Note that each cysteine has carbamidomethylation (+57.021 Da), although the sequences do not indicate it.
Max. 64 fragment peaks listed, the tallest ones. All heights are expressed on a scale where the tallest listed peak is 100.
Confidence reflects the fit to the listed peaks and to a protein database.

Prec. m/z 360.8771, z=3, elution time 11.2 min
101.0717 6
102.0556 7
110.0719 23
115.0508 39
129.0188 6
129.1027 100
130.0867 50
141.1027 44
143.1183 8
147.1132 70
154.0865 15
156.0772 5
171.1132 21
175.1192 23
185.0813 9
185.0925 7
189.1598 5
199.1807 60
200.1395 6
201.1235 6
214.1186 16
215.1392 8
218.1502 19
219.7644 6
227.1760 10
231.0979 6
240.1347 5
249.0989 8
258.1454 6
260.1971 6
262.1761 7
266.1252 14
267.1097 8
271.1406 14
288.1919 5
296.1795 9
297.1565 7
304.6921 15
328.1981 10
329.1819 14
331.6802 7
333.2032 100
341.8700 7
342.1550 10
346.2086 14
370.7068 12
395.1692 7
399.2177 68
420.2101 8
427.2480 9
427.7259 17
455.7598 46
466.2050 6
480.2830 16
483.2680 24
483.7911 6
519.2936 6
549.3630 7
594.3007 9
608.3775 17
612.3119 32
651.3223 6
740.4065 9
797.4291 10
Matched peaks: {"y1-H2O": 129.1027, "y1": 147.1132, "a2": 199.1807, "y1-NH3": 130.0867, "y5": 612.3119, "y4": 483.2680, "H immonium": 110.0719, "y2": 218.1502, "y6 2+": 427.7259, "y3-NH3": 329.1819, "y3": 346.2086, "y3-H2O": 328.1981, "b2": 227.1760, "y5-H2O": 594.3007, "int. EHQ": 395.1692, "E immonium": 102.0556, "int. EHQA": 466.2050, "y2-H2O": 200.1395, "y2-NH3": 201.1235, "Q immonium": 101.0717}
Proposed peptides:
1) LLK[GG]EHQAK: 0.99
Chemical formula: C47H81N15O14; Calculated monoisotopic mass: 1079.6087 Da; Precursor mass error: +0.7 ppm; Share of listed intensity explained: 42%; Bond coverage: 6 of 7; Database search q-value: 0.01; Taxon: Homo sapiens; Precursor neutral mass: 1079.609 Da

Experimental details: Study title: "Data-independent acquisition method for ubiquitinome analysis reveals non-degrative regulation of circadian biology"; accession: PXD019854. The analysed material came from Homo sapiens. Conditions of this sample: strain: U2OS; material: cells; treatment: MG132 (proteasome inhibitor); dose: 10 µM; time: 4 h; medium: DMEM with 10% fetal bovine serum; extract: diGly (K-ε-GG) antibody enrichment; fraction: pool P1. Digestion protease: trypsin. Fragmentation by HCD; spectra measured on Q Exactive.